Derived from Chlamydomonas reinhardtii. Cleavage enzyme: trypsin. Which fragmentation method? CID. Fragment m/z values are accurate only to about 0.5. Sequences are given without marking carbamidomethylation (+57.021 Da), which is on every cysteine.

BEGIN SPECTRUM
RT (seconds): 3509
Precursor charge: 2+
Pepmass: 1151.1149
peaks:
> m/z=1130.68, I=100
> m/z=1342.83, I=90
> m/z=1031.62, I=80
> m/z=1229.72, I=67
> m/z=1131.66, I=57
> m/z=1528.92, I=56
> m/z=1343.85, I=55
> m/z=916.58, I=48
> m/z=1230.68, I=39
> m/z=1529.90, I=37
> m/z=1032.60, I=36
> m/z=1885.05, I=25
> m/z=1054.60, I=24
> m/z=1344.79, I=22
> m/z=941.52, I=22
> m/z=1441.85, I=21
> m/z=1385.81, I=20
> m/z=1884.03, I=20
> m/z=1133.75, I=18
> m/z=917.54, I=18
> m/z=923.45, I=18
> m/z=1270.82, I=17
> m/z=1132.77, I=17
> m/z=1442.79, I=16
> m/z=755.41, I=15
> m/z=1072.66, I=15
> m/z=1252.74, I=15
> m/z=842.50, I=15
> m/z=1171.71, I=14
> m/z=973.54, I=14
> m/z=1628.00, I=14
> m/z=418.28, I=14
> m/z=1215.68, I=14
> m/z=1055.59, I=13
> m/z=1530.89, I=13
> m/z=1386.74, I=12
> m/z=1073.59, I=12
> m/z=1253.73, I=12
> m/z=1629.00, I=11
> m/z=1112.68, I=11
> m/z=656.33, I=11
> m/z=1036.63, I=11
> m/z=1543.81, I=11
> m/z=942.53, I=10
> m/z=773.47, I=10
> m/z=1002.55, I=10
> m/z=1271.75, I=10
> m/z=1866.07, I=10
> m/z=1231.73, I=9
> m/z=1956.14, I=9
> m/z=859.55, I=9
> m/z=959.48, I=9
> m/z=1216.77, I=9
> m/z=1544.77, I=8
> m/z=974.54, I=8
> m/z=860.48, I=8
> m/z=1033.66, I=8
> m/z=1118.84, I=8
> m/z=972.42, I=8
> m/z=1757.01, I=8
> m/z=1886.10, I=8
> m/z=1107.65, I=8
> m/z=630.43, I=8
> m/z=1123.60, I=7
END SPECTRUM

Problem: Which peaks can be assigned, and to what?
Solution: 418.28 [y4]; 630.43 [y6]; 859.55 [y8]; 916.58 [y9]; 1031.62 [y10]; 1130.68 [y11]; 1229.72 [y12]; 1342.83 [y13]; 1441.85 [y14]; 1528.92 [y15]; 1628.00 [y16]; 1885.05 [y19]; 1107.65 [y22++]; 773.47 [b8]; 860.48 [b9]; 959.48 [b10]; 1072.66 [b11]; 1171.71 [b12]; 1270.82 [b13]; 1385.81 [b14]; 1543.81 [b16]; 1884.03 [b19]; 1112.68 [y11-H2O]; 656.33 [b7-H2O]; 755.41 [b8-H2O]; 941.52 [b10-H2O]; 1054.60 [b11-H2O]; 1252.74 [b13-H2O]; 1866.07 [b19-H2O]; 842.50 [y8-NH3 or b9-H2O]; 917.54 [y9 isotope]; 942.53 [b10-H2O isotope]; 1032.60 [y10 isotope]; 1055.59 [b11-H2O isotope]; 1073.59 [b11 isotope]; 1131.66 [y11 isotope]; 1230.68 [y12 isotope]; 1253.73 [b13-H2O isotope]; 1271.75 [b13 isotope]; 1343.85 [y13 isotope]; 1386.74 [b14 isotope]; 1529.90 [y15 isotope]; 1544.77 [b16 isotope]; 1629.00 [y16 isotope]; 1886.10 [y19 isotope]

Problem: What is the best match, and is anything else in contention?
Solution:
1. SLSEGAEVSVLVVDGTQLVAEAK (almost certain, 99%)

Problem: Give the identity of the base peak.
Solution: m/z 1130.68, ion y11, the last 11 residues (VDGTQLVAEAK), charge 1+.

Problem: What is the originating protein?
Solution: MT4 (Q944P3), residues 43 to 65; it is shared, with other genes numbering 1.

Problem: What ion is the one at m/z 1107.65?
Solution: At m/z 1107.65 the ion is y22++, which denotes the last 22 residues (LSEGAEVSVLVVDGTQLVAEAK), charge 2+.

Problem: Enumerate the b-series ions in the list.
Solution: b8, b9, b10, b11, b12, b13, b14, b16 and b19.